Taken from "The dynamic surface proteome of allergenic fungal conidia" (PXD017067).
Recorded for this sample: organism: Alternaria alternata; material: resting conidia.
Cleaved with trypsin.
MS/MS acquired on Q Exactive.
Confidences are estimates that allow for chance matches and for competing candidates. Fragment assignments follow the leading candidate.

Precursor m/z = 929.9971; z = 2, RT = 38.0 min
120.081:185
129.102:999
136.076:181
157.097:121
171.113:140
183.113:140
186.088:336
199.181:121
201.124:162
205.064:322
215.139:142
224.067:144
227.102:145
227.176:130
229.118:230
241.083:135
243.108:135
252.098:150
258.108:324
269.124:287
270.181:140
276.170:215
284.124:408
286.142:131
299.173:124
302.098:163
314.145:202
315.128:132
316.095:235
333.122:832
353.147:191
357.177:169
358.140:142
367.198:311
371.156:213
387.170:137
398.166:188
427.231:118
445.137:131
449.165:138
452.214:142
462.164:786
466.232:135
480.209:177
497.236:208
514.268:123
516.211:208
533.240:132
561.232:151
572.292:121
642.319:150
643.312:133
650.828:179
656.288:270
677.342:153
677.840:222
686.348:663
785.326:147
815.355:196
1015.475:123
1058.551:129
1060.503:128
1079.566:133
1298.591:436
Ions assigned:
b2 229.12
b3 286.14
b10 1058.55
b13++ 650.83
b14++ 686.35
b13-NH3++ 642.32
b14-H2O++ 677.34
b14-NH3++ 677.84
a2 201.12
Suggested sequence: LDGTTNKTNLGANAILGVS
Confidence: less likely, 30%
Next best: none close
Observed mass: 1857.980 Da